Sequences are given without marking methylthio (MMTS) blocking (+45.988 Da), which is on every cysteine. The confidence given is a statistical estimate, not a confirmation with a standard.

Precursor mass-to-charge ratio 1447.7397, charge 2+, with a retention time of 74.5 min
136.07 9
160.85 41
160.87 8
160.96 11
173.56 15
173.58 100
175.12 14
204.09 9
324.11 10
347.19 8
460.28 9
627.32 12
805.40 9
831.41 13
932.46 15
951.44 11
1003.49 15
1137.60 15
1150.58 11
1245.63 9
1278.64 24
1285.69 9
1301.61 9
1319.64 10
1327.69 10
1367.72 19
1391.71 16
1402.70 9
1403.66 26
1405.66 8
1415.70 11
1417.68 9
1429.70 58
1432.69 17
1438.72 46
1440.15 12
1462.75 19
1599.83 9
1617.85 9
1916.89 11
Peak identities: 347.19 [y3 +AEK]; 460.28 [y4 +L]; 831.41 [y7 +NQE]; 932.46 [y8 +T]; 1003.49 [y9 +A]; 1150.58 [y10 +F]; 1278.64 [y12 +GA]; 1391.71 [y13 +L]; 1462.75 [y14 +A]; 1245.63 [y24++]; 1319.64 [b12]; 1432.69 [b13 +I]; 1301.61 [b12-H2O]; 1415.70 [b13-NH3]; 1599.83 [b15-NH3]; 1438.72 [precursor-H2O++]; 136.07 [imm Y]
Match: QIYYAGHSQGTLIALGAFATNQELAEK
Match confidence: fairly high, 90%
Elemental formula: C130H200N34O41; Precursor mass error: +1.3 ppm; Cleavages seen: 11 of 26; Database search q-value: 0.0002; Protein: Lipase (Lipo1, F6WYC8); Residues: 163-189; Stretches of unproven order: Q1-Y3, Y4-L12, G16-A17, N21-E23, A25-K27

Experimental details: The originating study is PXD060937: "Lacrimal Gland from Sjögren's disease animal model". Species of origin: Mus musculus. Sample details: material: lacrimal gland; strain: BALB/c; health: healthy control; time: 38 weeks of age; extract: urea lysate, S-Trap tryptic digest. The peptides result from digestion with trypsin. Instrument = Orbitrap Fusion ETD; fragmentation = HCD.